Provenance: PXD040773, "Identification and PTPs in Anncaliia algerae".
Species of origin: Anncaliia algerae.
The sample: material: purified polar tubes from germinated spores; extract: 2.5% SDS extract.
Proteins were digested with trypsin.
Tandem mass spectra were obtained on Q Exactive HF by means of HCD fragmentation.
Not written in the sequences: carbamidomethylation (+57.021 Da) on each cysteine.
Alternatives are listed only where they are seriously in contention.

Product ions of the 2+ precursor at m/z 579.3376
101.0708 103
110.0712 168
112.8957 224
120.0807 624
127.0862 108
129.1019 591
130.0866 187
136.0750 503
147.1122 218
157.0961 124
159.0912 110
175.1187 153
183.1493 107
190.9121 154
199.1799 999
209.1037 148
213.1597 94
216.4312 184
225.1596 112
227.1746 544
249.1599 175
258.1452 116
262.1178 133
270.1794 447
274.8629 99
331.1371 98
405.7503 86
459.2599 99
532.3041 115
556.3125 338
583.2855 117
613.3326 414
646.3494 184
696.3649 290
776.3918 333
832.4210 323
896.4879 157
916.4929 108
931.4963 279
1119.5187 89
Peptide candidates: {"IIVWNSGIQK": 0.99}
Modified residues: none; Theoretical neutral mass: 1156.6604 Da; Explained intensity: 43%; Backbone bonds with an ion: 5 of 9; From protein: GHMP kinase N-terminal domain-containing protein (H312_03433, A0A059EWR6); Species: Anncaliia algerae; Observed mass: 1156.661 Da; Stretches of unproven order: S6-Q9
Ions assigned: 101.0708 -> imm(Q), 129.1019 -> y1-H2O+, 130.0866 -> y1-NH3+, 147.1122 -> y1+, 159.0912 -> imm(W), 199.1799 -> a2+, 227.1746 -> b2+, 258.1452 -> y2-NH3+, 532.3041 -> y5+, 646.3494 -> y6+, 696.3649 -> b6-NH3+, 832.4210 -> y7+, 931.4963 -> y8+